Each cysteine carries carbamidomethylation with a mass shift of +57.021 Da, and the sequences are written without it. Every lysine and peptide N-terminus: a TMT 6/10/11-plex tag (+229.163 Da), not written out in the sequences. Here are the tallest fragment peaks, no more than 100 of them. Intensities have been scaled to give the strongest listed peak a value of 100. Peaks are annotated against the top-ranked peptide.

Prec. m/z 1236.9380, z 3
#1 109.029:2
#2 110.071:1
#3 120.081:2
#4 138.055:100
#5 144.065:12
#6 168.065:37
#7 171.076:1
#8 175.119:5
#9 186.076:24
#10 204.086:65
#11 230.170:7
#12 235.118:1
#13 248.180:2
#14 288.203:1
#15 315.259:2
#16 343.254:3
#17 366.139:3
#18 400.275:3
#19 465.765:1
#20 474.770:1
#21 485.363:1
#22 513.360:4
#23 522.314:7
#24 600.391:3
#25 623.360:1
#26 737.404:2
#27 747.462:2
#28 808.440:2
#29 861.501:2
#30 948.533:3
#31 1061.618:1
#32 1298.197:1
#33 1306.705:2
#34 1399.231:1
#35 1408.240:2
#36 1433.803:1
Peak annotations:
175.12  y1 +R
288.20  y2 +L
522.31  y4 +PH
623.36  y5 +T
737.40  y6 +N
808.44  y7 +A
343.25  b1 +L
400.28  b2 +G
513.36  b3 +L
600.39  b4 +S
747.46  b5 +F
861.50  b6 +N
948.53  b7 +S
1061.62  b8 +I
315.26  a1
485.36  a3
138.06  ox HexNAc fragment
144.07  ox HexNAc fragment
168.07  ox HexNAc-2H2O
186.08  ox HexNAc-H2O
204.09  ox HexNAc
366.14  ox HexHexNAc
1306.71  Y0^2
1408.24  Y1^2
235.12  int PH
110.07  imm. H
120.08  imm. F
230.17  intact tag
Sequences that fit:
#1 LGLSFNSISAVDN(HexNAc3Hex3)GSLANTPHLR with an M+1 precursor - 90%
Monoisotopic mass: 3706.7887 Da | Share of listed intensity explained: 96% | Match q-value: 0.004 | Protein match: Decorin (DCN, P07585) | Residues whose order the peaks leave open: S9-L16, P20-H21

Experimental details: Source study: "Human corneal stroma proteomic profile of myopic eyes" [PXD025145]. The sample is from Homo sapiens. Cross-sectional case-control study comparing the corneal stroma proteome of eyes with low versus high myopia, using lenticules removed during small incision lenticule extraction surgery. Nine eyes per group were pooled into three mixtures per group, labelled with TMT and analysed together in one multiplex split into fractions; key proteins were validated by PRM. The protease here was trypsin. Measured on Q Exactive (HCD).